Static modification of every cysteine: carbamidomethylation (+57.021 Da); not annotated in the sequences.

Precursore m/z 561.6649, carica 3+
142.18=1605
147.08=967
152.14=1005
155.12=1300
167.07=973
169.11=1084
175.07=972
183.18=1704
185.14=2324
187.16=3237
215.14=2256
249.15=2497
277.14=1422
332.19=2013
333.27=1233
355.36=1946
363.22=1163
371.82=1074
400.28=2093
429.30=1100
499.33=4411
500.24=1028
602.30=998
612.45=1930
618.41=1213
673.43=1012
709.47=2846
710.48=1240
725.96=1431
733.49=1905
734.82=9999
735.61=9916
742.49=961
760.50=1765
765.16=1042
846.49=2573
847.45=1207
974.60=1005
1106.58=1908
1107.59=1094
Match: not identified
Neutral mass: 1681.973 Da

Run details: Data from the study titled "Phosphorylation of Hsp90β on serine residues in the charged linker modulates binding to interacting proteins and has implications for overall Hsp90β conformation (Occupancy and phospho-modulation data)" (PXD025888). The sample is from Homo sapiens. MS used: Orbitrap Fusion. Expect fragment mass errors of up to 0.5 m/z.